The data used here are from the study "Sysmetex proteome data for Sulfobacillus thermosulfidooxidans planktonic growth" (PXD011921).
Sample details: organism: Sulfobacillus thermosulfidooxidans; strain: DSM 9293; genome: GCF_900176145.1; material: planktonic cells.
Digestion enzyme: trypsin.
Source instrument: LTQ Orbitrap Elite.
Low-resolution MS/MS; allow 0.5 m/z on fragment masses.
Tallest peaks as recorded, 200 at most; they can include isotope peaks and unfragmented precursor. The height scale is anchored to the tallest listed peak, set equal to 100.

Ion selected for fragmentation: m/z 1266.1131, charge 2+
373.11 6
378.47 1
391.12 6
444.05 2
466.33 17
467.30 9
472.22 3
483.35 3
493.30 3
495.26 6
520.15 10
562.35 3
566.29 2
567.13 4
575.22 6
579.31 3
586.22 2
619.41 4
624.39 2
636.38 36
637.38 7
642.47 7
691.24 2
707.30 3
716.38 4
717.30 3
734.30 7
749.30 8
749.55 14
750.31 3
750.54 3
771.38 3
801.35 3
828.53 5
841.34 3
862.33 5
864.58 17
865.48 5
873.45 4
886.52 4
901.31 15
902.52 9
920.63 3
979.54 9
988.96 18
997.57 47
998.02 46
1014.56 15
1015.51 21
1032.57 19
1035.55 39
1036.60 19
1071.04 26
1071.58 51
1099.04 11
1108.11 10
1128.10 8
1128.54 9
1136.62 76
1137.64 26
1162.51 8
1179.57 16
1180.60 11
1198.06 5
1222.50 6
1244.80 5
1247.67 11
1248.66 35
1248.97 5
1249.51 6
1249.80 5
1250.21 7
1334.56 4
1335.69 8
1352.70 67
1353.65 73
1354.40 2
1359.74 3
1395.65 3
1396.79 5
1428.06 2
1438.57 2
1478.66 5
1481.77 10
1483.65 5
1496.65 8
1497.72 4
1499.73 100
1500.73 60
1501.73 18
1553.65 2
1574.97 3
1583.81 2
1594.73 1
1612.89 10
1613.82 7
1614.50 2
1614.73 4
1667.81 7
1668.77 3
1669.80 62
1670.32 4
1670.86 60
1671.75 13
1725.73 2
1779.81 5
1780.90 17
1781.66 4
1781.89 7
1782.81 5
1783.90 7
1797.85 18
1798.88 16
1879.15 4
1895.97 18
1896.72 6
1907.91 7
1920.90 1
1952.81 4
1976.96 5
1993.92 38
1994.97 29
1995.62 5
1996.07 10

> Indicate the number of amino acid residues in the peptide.
Its length is 22 residues.

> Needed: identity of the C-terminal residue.
Arginine, symbol R.

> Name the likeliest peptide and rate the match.
1) EFNFPVQGIFSETGNDLGLYQR (99%)

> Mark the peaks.
b3-H2O (373.11), b3 (391.12), y3 (466.33), b4-H2O (520.15), y4-NH3 (562.35), y4 (579.31), y5-NH3 (619.41), y5 (636.38), y5 iso1 (637.38), b6-H2O (716.38), b6 (734.30), y6 (749.55), b7 (862.33), y7 (864.58), y7 iso1 (865.48), b8-H2O (901.31), y18++ (997.57), b9-H2O (1014.56), b9-NH3 (1015.51), b9 (1032.57), y9 (1035.55), y9 iso1 (1036.60), y19++ (1071.04), y20++ (1128.54), y10 (1136.62), y10 iso1 (1137.64), b10-NH3 (1162.51), b10 (1179.57), b10 iso1 (1180.60), y11-H2O (1247.67), b11-H2O or y11-NH3 (1248.66), y12-H2O (1334.56), y12-NH3 (1335.69), y12 (1352.70), b12 (1395.65), b13-H2O (1478.66), y13-H2O (1481.77), b13 (1496.65), b13 iso1 (1497.72), y13 (1499.73), y13 iso1 (1500.73), y14-H2O (1594.73), y14 (1612.89), y14 iso1 (1613.82), b15 (1667.81), b15 iso1 (1668.77), y15 (1669.80), y16-H2O (1779.81), y16-NH3 (1780.90), b16 (1782.81), y16 (1797.85), y16 iso1 (1798.88), b17 (1895.97), b18 (1952.81), y18-NH3 (1976.96), y18 (1993.92), y18 iso1 (1994.97)